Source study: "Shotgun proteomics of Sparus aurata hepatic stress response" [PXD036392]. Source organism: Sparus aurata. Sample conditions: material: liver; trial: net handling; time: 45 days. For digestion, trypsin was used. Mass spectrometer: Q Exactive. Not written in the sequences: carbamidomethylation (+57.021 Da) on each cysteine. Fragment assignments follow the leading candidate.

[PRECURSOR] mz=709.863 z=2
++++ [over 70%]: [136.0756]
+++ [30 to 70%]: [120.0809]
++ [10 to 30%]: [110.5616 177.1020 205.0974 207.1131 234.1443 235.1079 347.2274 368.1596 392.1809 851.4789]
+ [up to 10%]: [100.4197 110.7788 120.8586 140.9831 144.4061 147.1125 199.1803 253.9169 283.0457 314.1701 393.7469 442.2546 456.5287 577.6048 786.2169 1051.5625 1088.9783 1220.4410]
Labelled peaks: y1+ = 147.1125 | y2+ = 234.1443 | y3+ = 347.2274 | y7+ = 851.4789 | y9+ = 1051.5625 | b2+ = 205.0974 | b3+ = 368.1596 | a2+ = 177.1020 | int(YA-CO) = 207.1131 | int(YA) = 235.1079 | int(AEL) = 314.1701 | int(LYD) = 392.1809 | imm F = 120.0809 | imm Y = 136.0756
Proposed peptide: GFYAELYDIISK
Assignment confidence: almost certain, 99%
Theoretical neutral mass: 1417.7129 Da
Matched intensity: 74%
Bonds covered: 6 of 11
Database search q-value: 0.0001
Source protein: Proteasome activator subunit 2 (PSME2, A0A671YD76)
Protein positions: 172-183
Taxon: Sparus aurata
Order not fixed by the main ion series: G1-F2, A4-E5, L6-I9